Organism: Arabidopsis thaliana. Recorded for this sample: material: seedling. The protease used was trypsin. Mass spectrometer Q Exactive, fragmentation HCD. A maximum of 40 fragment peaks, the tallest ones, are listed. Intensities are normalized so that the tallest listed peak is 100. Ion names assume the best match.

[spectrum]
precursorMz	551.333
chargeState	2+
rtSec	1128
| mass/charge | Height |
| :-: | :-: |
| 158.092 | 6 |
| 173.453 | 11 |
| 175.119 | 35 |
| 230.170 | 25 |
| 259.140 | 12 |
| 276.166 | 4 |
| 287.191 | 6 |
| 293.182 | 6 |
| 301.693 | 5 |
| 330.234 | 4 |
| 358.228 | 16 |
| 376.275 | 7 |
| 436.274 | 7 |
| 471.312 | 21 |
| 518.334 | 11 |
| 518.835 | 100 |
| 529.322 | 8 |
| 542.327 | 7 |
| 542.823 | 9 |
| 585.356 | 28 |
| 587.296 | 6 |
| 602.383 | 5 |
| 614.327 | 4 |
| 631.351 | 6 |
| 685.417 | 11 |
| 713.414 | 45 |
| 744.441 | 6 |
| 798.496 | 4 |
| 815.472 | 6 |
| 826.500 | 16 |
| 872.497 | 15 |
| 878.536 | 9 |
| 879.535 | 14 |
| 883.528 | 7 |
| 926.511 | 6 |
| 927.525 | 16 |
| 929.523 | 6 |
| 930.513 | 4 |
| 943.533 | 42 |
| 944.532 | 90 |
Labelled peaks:
- y1-NH3, 158.092
- y1, 175.119
- whole tag, 230.170
- y2-NH3, 259.140
- y2, 276.166
- b1, 287.191
- a2, 330.234
- b2, 358.228
- b3, 471.312
- prec-H2O++, 542.327
- prec-NH3++, 542.823
- b4, 585.356
- y5-NH3, 614.327
- y5, 631.351
- a5, 685.417
- b5, 713.414
- y6, 744.441
- y7, 815.472
- b6, 826.500
Leading candidate: [TMT6plex]-GALNQLTR, highly likely; or [TMT6plex]-GAINQLTR, less likely
Modified residues: a TMT 6/10/11-plex tag on the N-terminus
Monoisotopic mass: 1100.6505 Da
Bonds covered: 7 of 7